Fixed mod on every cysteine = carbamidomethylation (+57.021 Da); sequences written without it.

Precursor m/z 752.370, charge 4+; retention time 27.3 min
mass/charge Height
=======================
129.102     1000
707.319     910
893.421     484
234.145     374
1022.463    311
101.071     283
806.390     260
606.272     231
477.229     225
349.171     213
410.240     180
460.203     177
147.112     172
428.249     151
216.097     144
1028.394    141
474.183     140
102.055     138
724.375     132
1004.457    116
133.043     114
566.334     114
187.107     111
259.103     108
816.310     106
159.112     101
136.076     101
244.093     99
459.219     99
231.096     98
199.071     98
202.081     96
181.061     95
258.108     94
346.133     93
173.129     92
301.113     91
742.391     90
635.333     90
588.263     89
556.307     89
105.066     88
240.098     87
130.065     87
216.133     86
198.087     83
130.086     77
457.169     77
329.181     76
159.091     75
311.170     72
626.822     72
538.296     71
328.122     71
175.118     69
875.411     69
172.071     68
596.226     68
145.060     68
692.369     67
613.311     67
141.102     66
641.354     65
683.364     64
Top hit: EAKVQWKVDNALQSGNSQESVTEQDSK at M+1
Posterior probability: 0.90
Modified residues: none
Neutral mass: 3005.451 Da (M+1 peak)
Stretches of unproven order: E1-K3, K7-A11, L12-Q18
Ion assignments:
147.112  y1 +K
234.145  y2 +S
349.171  y3 +D
477.229  y4 +Q
606.272  y5 +E
707.319  y6 +T
806.390  y7 +V
893.421  y8 +S
1022.463  y9 +E
329.181  b3 +EAK
428.249  b4 +V
556.307  b5 +Q
742.391  b6 +W
635.333  b11^2
129.102  y1-18
130.086  y1-17
216.133  y2-18
459.219  y4-18
460.203  y4-17
588.263  y5-18
875.411  y8-18
1004.457  y9-18
311.170  b3-18
410.240  b4-18
538.296  b5-18
724.375  b6-18
626.822  b11-17^2
683.364  b12-17^2
102.055  a1
145.060  int SG
159.112  int SV-28
172.071  int GN
187.107  int SV
198.087  int QS-18
202.081  int NS
216.097  int QS
231.096  int TE
240.098  int QE-18
244.093  int QD
258.108  int QE
259.103  int SGN
301.113  int DNA
346.133  int SGNS
474.183  int TEQD
101.071  Imm-Q
159.091  Imm-W

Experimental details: Sample from Homo sapiens. Recorded for this sample: material: peripheral blood mononuclear cell culture supernatant; treatment: untreated control; extract: secreted proteins; method: Q Exactive shotgun proteomics. Peptides were produced with trypsin as the protease. Fragmentation was done with HCD.